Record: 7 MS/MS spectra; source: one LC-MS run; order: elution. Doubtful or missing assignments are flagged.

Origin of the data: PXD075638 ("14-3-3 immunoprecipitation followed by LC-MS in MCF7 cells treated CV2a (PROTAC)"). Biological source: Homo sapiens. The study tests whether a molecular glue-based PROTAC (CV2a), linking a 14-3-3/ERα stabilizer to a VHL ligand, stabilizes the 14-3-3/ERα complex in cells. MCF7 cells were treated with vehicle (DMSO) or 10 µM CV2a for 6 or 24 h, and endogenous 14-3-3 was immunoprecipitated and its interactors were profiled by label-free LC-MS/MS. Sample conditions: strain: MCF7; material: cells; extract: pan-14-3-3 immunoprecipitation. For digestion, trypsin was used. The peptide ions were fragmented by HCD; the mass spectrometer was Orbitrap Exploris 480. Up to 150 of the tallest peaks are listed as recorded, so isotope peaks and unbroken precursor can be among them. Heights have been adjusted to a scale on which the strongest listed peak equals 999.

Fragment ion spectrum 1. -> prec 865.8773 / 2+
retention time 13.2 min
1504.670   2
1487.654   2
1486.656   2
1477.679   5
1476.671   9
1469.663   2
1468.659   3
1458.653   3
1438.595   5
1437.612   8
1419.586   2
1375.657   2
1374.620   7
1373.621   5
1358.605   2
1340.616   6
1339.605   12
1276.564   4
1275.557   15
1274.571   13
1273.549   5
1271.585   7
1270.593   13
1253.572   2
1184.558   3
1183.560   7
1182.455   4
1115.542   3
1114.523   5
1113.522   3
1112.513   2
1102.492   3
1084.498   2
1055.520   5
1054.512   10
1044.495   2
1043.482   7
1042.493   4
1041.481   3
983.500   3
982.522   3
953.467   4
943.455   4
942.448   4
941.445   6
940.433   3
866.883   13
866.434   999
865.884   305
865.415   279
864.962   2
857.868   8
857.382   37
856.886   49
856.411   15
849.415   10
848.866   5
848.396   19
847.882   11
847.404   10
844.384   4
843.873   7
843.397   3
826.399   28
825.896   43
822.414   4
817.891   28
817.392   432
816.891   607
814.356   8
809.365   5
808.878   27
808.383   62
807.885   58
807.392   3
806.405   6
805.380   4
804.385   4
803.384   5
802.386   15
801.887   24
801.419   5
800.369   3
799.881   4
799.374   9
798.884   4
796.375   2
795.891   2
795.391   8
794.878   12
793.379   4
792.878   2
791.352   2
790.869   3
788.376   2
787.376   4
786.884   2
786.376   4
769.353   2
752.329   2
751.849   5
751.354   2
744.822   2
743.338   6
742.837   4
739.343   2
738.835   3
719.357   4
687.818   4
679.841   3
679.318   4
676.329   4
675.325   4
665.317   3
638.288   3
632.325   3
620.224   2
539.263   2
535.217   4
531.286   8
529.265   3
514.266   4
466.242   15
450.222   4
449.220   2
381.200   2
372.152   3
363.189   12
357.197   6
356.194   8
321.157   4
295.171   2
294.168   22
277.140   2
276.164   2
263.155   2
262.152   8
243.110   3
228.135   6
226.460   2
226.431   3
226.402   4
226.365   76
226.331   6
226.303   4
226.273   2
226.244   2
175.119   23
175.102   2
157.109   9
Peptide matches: {"RHS(+79.97)SETFSSTPSATR": "very likely, 90%"}
Explained intensity: 42%; Cleavages seen: 9 of 14
Assignments:
m/z 816.891: p-H3PO4 2+
m/z 817.392: p-H3PO4 2+ isotope
m/z 865.884: p 2+
m/z 817.891: p-H3PO4 2+ 2nd isotope
m/z 175.119: y1
m/z 294.168: b2
m/z 1270.593: y12
m/z 1339.605: y13-H3PO4
m/z 363.189: b3-H3PO4
m/z 1054.512: y10
m/z 1476.671: y14-H3PO4
m/z 157.109: y1-H2O
m/z 531.286: y5
m/z 1271.585: y12 isotope
m/z 1183.560: y11
m/z 1340.616: y13-H3PO4 isotope
m/z 806.405: y8
m/z 1055.520: y10 isotope
m/z 1477.679: y14-H3PO4 isotope
m/z 953.467: y9
m/z 1182.455: b10-H2O
m/z 450.222: b4-H3PO4
m/z 514.266: y5-NH3
m/z 738.835: y14-H3PO4 2+
m/z 1184.558: y11 isotope
m/z 1102.492: b10-H3PO4
m/z 1458.653: b14-H3PO4
m/z 295.171: b2 isotope
m/z 277.140: b2-NH3
m/z 739.343: y14-H3PO4 2+ isotope
m/z 1419.586: y13-H2O
m/z 1253.572: y12-NH3
m/z 276.164: y2

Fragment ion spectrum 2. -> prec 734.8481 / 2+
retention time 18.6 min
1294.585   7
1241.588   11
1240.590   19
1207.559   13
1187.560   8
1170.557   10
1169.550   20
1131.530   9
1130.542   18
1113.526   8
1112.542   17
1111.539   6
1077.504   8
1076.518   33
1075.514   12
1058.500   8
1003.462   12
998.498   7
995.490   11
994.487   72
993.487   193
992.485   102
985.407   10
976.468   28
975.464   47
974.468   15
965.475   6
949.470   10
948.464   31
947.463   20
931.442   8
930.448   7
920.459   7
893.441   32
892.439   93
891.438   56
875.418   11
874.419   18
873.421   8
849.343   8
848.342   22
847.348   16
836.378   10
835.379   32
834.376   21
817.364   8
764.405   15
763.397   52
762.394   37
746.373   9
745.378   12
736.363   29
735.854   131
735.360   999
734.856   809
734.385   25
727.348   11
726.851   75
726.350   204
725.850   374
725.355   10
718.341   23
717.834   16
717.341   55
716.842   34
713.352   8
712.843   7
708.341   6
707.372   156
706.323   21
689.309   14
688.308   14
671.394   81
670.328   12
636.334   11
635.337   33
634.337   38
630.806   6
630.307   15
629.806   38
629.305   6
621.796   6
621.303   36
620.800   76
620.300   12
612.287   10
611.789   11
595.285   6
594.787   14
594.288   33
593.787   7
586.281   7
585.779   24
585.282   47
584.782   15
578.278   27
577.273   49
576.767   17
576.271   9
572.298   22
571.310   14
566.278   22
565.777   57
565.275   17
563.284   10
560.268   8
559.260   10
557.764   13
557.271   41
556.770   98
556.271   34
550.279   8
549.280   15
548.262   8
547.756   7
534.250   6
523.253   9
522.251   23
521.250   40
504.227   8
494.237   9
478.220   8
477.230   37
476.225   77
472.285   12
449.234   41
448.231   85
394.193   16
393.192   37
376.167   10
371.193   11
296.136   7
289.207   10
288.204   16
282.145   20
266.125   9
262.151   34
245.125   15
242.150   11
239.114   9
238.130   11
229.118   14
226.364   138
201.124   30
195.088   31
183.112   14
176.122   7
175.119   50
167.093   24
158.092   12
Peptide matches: no confident match

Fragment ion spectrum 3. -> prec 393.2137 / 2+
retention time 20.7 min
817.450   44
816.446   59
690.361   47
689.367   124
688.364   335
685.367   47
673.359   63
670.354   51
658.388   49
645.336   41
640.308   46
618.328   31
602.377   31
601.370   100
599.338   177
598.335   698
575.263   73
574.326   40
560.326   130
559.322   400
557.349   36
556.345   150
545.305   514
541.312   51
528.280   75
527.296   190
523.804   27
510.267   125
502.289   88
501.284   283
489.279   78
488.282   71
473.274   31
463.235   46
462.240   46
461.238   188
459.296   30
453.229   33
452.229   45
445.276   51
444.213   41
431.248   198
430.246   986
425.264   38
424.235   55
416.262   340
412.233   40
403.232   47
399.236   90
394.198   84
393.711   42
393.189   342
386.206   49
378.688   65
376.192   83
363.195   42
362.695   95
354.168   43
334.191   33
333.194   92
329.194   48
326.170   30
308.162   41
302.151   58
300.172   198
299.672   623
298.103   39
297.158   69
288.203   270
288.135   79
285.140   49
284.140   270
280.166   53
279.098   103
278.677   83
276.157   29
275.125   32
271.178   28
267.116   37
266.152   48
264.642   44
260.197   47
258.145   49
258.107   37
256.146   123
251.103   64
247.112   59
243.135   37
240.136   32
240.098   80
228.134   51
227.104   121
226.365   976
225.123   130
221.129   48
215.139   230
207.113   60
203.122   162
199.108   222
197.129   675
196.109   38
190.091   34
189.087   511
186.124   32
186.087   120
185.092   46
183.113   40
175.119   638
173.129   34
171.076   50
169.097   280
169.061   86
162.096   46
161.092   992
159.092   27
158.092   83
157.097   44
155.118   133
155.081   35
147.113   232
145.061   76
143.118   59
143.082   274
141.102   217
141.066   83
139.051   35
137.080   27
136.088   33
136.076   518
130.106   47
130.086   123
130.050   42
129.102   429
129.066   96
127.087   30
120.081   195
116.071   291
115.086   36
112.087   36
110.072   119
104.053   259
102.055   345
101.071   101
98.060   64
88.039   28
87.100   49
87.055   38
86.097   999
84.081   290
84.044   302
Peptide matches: {"PEPSLSR": "long shot, 35%", "PEVGDLR": "long shot, 25%"}
Assignments under the best match:
m/z 86.097: immonium L/I
m/z 175.119: y1
m/z 559.322: y5
m/z 102.055: immonium E
m/z 688.364: y6
m/z 84.044: immonium E-H2O
m/z 199.108: a2
m/z 560.326: y5 isotope
m/z 689.367: y6 isotope
m/z 227.104: b2
m/z 158.092: y1-NH3
m/z 280.166: y5 2+
m/z 541.312: y5-H2O
m/z 670.354: y6-H2O
m/z 87.100: immonium L/I isotope
m/z 112.087: immonium R-NH3

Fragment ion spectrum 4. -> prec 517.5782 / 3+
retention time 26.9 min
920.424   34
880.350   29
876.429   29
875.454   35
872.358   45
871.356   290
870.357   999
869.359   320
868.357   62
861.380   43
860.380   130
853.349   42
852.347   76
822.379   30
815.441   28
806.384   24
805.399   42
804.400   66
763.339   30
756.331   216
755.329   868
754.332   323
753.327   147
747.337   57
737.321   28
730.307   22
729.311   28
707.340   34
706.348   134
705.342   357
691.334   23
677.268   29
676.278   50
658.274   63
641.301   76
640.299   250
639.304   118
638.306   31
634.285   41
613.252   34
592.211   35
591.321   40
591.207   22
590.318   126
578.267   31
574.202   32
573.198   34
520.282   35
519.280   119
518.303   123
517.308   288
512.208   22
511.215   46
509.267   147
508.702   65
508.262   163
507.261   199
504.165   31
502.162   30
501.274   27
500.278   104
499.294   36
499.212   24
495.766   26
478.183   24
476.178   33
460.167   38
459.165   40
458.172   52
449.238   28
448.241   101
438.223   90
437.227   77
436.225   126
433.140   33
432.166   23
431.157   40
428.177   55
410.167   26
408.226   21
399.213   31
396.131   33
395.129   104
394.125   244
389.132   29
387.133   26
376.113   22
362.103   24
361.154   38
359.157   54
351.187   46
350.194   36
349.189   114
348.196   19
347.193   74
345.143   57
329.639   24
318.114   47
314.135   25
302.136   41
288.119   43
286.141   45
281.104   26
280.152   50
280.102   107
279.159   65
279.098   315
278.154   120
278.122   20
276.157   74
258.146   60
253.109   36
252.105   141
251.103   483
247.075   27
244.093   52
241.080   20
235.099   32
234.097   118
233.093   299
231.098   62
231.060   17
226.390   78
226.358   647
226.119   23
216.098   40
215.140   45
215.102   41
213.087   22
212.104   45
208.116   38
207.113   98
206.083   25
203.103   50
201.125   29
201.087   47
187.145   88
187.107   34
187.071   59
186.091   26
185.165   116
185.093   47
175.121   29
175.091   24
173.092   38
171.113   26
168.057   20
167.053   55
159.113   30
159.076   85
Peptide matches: {"(+57.02)-GETTTEAVDAATAEK": "likely, 65%", "GE(+57.02)TTTEAVDAATAEK": "long shot, 10%"}
Assignments under the best match:
m/z 705.342: y7
m/z 706.348: y7 isotope
m/z 590.318: y6
m/z 519.280: y5
m/z 448.241: y4
m/z 438.223: y9 2+
m/z 347.193: y3
m/z 276.157: y2
m/z 804.400: y8
m/z 658.274: b6-H2O
m/z 258.146: y2-H2O
m/z 345.143: b3
m/z 428.177: b4-H2O
m/z 244.093: b2
m/z 676.278: b6
m/z 805.399: y8 isotope
m/z 216.098: a2
m/z 591.321: y6 isotope
m/z 875.454: y9
m/z 520.282: y5 isotope
m/z 729.311: b7-H2O
m/z 501.274: y5-H2O
m/z 348.196: y3 isotope

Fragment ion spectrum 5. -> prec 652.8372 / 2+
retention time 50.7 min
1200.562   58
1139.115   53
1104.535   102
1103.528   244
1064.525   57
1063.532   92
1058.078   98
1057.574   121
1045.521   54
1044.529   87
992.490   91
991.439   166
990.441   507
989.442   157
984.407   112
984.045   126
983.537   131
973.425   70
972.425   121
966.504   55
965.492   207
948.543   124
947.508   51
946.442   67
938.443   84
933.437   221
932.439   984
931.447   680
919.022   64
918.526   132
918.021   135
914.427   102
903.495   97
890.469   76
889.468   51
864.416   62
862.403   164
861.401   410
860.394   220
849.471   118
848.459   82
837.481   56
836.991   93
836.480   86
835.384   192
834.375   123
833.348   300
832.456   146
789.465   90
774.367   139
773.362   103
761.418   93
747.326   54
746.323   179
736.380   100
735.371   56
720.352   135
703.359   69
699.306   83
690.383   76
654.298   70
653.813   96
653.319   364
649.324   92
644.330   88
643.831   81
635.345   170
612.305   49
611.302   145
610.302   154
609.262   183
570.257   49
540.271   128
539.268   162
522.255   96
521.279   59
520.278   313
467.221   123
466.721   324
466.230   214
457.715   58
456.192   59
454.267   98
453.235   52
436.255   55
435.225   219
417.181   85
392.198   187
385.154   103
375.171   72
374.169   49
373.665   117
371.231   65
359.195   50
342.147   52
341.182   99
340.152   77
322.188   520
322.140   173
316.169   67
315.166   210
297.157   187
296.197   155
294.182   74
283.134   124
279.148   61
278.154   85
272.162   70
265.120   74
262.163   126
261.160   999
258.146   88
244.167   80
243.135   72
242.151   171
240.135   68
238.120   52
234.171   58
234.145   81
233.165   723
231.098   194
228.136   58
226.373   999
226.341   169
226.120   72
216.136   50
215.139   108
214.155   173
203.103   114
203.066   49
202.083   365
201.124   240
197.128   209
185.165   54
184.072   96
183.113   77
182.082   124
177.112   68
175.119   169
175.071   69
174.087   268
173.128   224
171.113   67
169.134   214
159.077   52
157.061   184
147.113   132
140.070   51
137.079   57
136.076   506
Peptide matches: {"QLC(+57.02)AAAGLPEFK": "very likely, 90%"}
Explained intensity: 8%; Cleavages seen: 8 of 11
Assignments:
m/z 520.278: y4
m/z 214.155: a2
m/z 242.151: b2
m/z 832.456: y8
m/z 147.113: y1
m/z 385.154: b3-NH3
m/z 903.495: y9
m/z 761.418: y7
m/z 1063.532: y10
m/z 644.330: p-NH3 2+
m/z 643.831: p-H2O 2+
m/z 690.383: y6
m/z 294.182: y2
m/z 456.192: b4-NH3
m/z 521.279: y4 isotope

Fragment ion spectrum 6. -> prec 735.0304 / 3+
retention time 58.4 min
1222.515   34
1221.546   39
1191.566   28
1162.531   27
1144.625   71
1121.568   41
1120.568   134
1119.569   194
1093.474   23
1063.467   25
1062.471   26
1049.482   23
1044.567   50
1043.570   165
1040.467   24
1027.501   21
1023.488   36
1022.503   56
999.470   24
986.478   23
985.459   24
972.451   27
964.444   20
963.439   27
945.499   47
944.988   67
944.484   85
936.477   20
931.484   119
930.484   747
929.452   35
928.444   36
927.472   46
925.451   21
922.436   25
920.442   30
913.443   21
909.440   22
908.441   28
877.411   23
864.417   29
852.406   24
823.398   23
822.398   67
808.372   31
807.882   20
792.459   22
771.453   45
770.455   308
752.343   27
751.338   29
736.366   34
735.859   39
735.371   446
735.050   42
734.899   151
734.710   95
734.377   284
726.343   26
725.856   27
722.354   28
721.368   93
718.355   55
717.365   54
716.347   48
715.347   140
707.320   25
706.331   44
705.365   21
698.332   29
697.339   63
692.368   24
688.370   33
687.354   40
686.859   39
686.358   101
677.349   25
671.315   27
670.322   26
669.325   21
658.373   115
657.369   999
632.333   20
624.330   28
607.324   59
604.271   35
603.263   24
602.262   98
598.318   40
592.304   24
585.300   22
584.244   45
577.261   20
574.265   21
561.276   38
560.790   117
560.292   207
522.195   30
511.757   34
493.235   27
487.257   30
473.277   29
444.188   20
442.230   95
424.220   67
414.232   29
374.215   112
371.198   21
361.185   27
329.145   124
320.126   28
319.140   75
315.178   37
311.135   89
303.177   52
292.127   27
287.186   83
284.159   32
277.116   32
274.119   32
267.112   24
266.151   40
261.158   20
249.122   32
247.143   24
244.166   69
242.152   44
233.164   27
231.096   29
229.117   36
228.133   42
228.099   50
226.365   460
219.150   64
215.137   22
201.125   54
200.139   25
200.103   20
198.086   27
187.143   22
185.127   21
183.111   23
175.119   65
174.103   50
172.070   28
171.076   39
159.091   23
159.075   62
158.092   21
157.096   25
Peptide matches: {"GVFGGGGMGTYVPPGFPHPQSR at M+1": "likely, 65%"}
Assignments:
m/z 560.292: y10 2+
m/z 1119.569: y10
m/z 1120.568: y10 isotope
m/z 560.790: y10 2+ isotope
m/z 721.368: y6
m/z 175.119: y1
m/z 1022.503: y9
m/z 1121.568: y10 2nd isotope
m/z 1023.488: y20 2+
m/z 511.757: y9 2+
m/z 487.257: y4
m/z 864.417: y16 2+
m/z 908.441: y8-NH3
m/z 624.330: y5
m/z 361.185: b4
m/z 1162.531: b13-H2O
m/z 157.096: b2
m/z 909.440: y8-NH3 isotope
m/z 158.092: y1-NH3
m/z 925.451: y8

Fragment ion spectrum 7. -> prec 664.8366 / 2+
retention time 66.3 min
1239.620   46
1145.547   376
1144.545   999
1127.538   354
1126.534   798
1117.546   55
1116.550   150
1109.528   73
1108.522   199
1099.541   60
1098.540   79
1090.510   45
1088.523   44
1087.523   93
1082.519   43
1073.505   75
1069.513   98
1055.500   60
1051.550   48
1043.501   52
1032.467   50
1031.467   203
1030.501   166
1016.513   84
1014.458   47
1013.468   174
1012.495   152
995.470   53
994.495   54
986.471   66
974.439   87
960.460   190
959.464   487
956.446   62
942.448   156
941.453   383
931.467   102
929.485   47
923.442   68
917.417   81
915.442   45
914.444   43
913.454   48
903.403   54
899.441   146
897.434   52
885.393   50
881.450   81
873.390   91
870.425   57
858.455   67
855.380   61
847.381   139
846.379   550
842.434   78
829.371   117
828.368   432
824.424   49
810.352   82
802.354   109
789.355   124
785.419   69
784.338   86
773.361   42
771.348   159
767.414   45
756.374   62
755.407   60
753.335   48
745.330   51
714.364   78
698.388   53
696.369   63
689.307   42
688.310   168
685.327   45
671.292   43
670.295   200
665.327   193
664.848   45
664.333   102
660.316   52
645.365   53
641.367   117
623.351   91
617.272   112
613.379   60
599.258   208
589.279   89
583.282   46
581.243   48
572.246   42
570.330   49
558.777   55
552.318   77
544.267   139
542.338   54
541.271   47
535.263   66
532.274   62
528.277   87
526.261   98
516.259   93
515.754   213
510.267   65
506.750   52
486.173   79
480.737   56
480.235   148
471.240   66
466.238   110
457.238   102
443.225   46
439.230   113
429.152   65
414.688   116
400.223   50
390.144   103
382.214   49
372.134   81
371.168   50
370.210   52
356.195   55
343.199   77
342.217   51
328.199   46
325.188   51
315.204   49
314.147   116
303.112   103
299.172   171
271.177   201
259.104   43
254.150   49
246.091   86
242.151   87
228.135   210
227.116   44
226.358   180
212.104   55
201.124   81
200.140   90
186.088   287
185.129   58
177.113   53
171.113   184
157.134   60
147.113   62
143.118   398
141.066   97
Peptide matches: unassigned